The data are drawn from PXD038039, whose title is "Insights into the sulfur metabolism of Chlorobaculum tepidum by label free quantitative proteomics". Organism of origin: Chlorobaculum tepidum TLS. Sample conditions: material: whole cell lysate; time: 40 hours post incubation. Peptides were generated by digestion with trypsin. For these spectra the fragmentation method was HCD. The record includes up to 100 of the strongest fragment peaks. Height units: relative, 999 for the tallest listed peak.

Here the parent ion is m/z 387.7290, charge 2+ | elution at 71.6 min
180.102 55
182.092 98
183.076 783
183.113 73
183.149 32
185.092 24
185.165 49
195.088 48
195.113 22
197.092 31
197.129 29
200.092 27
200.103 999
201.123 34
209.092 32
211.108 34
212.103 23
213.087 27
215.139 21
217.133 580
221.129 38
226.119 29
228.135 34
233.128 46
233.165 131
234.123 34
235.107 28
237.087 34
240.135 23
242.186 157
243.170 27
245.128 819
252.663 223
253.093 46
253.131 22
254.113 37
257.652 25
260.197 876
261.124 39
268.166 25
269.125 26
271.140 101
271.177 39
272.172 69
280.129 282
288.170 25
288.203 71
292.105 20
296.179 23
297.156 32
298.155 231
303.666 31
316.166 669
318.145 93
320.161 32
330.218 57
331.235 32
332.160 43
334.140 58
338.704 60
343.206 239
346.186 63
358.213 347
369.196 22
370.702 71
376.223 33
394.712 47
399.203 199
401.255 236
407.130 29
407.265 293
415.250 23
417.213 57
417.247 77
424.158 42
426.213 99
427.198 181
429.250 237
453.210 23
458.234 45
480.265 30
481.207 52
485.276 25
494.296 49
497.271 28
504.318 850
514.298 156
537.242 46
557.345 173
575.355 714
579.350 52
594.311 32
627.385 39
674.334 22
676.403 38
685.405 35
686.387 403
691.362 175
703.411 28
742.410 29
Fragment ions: {"y2 +LK": 260.20, "y3 +F": 407.27, "y4 +P": 504.32, "y4(2+)": 252.66, "y5 +A": 575.36, "y6 +Q": 703.41, "b2 +AQ": 200.10, "b3 +A": 271.14, "y2-18": 242.19, "y2-17": 243.17, "y6-17": 686.39, "b2-18": 182.09, "b2-17": 183.08, "b3-18": 253.13, "b3-17": 254.11, "int. PF-28": 217.13, "int. PF": 245.13, "int. QAP": 297.16, "int. APF": 316.17, "int. PFL": 358.21, "int. APFL": 429.25}
Match: AQAPFLK
Reliability: near certain, 99%
Intensity explained: 64% | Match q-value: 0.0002 | Protein match: DUF3352 domain-containing protein (CT1613, Q8KC16) | Measured neutral mass: 773.443 Da | Residues the ladder does not order: L6-K7